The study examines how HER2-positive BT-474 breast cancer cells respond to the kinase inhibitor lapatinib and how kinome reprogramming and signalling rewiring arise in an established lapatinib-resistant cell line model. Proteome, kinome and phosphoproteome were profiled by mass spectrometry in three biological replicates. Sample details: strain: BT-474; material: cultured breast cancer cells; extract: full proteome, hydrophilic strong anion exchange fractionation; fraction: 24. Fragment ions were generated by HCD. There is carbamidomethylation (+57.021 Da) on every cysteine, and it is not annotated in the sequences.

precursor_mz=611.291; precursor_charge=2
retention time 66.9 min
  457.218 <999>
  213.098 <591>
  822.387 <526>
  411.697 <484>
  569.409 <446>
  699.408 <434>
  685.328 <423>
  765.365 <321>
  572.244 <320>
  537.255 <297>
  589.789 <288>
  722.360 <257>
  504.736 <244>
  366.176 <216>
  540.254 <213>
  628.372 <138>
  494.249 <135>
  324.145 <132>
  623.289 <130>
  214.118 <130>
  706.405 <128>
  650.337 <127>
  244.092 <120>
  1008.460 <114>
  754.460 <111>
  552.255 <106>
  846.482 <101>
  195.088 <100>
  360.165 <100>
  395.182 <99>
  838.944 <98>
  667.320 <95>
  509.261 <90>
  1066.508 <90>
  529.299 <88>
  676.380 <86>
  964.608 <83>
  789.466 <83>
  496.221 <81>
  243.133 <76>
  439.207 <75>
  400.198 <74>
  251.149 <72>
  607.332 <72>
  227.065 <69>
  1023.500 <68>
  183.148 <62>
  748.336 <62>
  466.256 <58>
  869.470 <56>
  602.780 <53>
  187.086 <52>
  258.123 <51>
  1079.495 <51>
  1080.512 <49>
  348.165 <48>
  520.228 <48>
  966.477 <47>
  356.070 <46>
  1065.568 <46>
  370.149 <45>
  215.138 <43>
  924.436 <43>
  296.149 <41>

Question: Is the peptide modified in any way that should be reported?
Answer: Yep: carbamylation on the N-terminus.

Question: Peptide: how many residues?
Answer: It has 10 residues.

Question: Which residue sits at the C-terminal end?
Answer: The residue is histidine (H).

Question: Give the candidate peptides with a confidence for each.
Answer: (+43.01)-VAWHIDPFGH (0.99)

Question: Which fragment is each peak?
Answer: {"y2": 213.098, "y3": 360.165, "y4": 457.218, "y5": 572.244, "y6": 685.328, "y7": 822.387, "y7^2+": 411.697, "y8": 1008.460, "y8^2+": 504.736, "y9": 1079.495, "y9^2+": 540.254, "b2": 214.118, "b3": 400.198, "b4": 537.255, "b5": 650.337, "b6": 765.365, "b9": 1066.508, "y2-H2O": 195.088, "y4-H2O": 439.207, "y6-H2O": 667.320, "a4": 509.261, "precursor-NH3^2+": 602.780, "HI internal": 251.149, "AW internal": 258.123, "WH-CO internal": 296.149, "WH internal": 324.145, "HID internal": 366.176, "AWH internal": 395.182, "WHID internal": 552.255}